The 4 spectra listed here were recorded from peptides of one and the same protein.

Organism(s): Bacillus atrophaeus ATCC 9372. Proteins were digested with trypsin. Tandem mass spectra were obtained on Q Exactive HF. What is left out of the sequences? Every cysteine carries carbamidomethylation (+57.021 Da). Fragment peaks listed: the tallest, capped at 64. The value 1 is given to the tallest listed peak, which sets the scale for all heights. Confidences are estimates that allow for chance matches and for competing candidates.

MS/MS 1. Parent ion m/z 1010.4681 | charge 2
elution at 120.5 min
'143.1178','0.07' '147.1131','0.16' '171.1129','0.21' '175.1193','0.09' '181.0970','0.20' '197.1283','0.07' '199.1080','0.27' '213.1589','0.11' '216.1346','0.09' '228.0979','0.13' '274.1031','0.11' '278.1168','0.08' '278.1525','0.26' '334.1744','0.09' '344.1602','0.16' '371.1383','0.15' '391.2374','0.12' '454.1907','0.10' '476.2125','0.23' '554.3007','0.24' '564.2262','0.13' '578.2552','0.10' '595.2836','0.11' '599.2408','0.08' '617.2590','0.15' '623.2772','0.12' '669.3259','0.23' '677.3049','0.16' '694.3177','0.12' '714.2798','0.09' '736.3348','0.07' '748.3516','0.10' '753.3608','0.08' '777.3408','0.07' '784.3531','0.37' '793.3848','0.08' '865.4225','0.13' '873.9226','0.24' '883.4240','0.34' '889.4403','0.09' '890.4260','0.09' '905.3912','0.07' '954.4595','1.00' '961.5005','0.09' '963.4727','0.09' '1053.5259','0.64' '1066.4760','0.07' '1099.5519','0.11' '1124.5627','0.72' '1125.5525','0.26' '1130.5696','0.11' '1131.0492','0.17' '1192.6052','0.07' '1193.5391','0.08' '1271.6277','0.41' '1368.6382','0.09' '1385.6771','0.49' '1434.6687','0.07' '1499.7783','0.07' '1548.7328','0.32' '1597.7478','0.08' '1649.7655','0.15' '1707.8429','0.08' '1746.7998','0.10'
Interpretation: DGTPTYNFAVAVDDYLMK
Match confidence: firm, 99%
Annotated peaks: 143.1178 is internal AV-CO, 147.1131 is y1, 171.1129 is internal AV, 181.0970 is internal TP-H2O, 199.1080 is internal TP, 274.1031 is b3, 278.1525 is y2, 391.2374 is y3, 454.1907 is b5-H2O, 476.2125 is internal PTYN, 554.3007 is y4, 617.2590 is b6-H2O, 623.2772 is internal PTYNF, 669.3259 is y5, 694.3177 is internal PTYNFA, 784.3531 is y6, 873.9226 is y15^2, 883.4240 is y7, 954.4595 is y8, 1053.5259 is y9, 1066.4760 is b10, 1124.5627 is y10, 1271.6277 is y11, 1368.6382 is y12-NH3, 1385.6771 is y12, 1548.7328 is y13, 1649.7655 is y14

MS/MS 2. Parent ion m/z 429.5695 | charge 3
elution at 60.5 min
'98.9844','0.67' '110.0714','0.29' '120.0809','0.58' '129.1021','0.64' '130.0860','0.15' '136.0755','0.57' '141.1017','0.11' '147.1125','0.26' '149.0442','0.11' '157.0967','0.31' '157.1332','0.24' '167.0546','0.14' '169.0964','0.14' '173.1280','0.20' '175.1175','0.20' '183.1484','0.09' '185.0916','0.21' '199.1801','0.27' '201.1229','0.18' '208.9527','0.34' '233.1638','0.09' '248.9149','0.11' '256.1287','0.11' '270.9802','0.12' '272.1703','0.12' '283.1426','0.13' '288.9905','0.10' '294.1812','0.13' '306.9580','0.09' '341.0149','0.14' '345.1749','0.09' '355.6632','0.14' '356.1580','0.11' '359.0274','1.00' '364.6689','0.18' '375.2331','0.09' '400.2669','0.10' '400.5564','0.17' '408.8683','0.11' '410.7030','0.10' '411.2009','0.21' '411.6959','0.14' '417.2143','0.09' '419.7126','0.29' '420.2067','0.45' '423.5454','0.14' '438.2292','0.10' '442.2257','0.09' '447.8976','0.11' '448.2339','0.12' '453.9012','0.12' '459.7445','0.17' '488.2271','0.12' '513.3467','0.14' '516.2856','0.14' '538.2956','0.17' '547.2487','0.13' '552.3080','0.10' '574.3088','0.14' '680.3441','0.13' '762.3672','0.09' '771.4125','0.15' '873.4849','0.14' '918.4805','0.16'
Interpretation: SPALFDMHKLK
Match confidence: firm, 99%
Annotated peaks: 110.0714 is imm H, 120.0809 is imm F, 129.1021 is y1-H2O, 130.0860 is y1-NH3, 147.1125 is y1, 157.0967 is a2, 185.0916 is b2, 256.1287 is b3, 400.5564 is y10^3, 459.7445 is y7^2, 516.2856 is b5, 771.4125 is y6, 918.4805 is y7

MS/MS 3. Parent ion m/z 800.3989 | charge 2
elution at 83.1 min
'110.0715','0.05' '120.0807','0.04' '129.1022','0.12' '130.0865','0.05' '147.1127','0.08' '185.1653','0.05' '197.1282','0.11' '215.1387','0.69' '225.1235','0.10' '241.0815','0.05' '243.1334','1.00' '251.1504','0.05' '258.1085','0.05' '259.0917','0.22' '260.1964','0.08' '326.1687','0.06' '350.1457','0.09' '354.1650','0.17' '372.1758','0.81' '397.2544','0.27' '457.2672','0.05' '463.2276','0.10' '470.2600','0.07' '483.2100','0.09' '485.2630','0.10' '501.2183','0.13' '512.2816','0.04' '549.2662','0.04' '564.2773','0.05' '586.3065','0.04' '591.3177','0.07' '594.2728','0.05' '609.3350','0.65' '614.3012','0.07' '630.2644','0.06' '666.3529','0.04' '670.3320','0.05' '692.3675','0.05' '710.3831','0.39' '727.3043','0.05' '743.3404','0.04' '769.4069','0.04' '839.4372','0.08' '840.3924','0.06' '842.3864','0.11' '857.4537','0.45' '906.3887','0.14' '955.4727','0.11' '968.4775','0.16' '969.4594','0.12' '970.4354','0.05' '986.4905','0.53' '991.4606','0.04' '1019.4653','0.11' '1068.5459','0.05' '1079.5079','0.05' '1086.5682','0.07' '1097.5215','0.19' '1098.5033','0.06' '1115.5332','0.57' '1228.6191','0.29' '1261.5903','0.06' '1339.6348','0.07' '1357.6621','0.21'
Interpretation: LEELEEFTPDHIK
Match confidence: firm, 99%
Annotated peaks: 110.0715 is imm H, 120.0807 is imm F, 129.1022 is y1-H2O, 130.0865 is y1-NH3, 147.1127 is y1, 215.1387 is a2, 225.1235 is b2-H2O, 241.0815 is internal EE-H2O, 243.1334 is b2, 251.1504 is internal HI, 259.0917 is internal EE, 260.1964 is y2, 350.1457 is internal PDH, 354.1650 is b3-H2O, 372.1758 is b3, 397.2544 is y3, 457.2672 is a4, 463.2276 is internal PDHI, 485.2630 is b4, 501.2183 is internal EELE, 512.2816 is y4, 549.2662 is y9-H2O^2, 586.3065 is a5, 591.3177 is y5-H2O, 609.3350 is y5, 614.3012 is b5, 670.3320 is y11-H2O^2, 692.3675 is y6-H2O, 710.3831 is y6, 743.3404 is b6, 839.4372 is y7-H2O, 857.4537 is y7, 968.4775 is y8-H2O, 969.4594 is y8-NH3, 986.4905 is y8, 991.4606 is b8, 1097.5215 is y9-H2O, 1098.5033 is y9-NH3, 1115.5332 is y9, 1228.6191 is y10, 1357.6621 is y11

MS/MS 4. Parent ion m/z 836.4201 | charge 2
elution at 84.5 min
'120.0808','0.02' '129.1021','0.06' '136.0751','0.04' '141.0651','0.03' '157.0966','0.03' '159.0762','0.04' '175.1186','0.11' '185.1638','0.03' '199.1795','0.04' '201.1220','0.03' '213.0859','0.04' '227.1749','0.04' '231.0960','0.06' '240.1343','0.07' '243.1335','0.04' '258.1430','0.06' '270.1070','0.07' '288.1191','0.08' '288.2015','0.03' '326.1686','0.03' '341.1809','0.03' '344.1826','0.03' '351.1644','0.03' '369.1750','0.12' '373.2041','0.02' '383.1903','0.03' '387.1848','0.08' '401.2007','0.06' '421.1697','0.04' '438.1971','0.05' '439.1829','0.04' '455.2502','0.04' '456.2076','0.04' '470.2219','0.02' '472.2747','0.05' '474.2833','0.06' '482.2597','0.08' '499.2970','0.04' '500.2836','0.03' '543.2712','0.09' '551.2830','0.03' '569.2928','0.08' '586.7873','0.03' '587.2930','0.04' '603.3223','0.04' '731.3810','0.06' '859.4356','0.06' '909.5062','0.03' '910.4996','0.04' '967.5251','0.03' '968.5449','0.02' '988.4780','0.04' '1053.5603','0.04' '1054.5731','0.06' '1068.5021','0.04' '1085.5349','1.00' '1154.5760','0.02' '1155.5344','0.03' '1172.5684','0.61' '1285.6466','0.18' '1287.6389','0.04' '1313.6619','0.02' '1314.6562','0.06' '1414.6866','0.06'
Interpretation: VGTELSPEQQEWIR
Match confidence: firm, 99%
Annotated peaks: 129.1021 is a2, 141.0651 is internal GT-H2O, 157.0966 is b2, 159.0762 is internal GT, 175.1186 is y1, 201.1220 is internal LS, 213.0859 is internal TE-H2O, 231.0960 is internal TE, 240.1343 is b3-H2O, 243.1335 is internal EL, 258.1430 is b3, 270.1070 is internal GTE-H2O, 288.1191 is internal GTE, 288.2015 is y2, 326.1686 is internal TEL-H2O, 344.1826 is internal TEL, 369.1750 is b4-H2O, 387.1848 is b4, 401.2007 is internal GTEL, 474.2833 is y3, 482.2597 is b5-H2O, 543.2712 is y8^2, 569.2928 is b6-H2O, 586.7873 is y9^2, 587.2930 is b6, 603.3223 is y4, 731.3810 is y5, 859.4356 is y6, 988.4780 is y7, 1068.5021 is y8-NH3, 1085.5349 is y8, 1155.5344 is y9-NH3, 1172.5684 is y9, 1285.6466 is y10, 1414.6866 is y11

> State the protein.
Glutamate--tRNA ligase (gltX, A0ABN3ZL38).

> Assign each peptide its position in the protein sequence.
DGTPTYNFAVAVDDYLMK (191-208), SPALFDMHKLK (312-322), VGTELSPEQQEWIR (351-364), LEELEEFTPDHIK (418-430).

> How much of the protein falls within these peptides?
That is 56 of 483 residues, so 12%.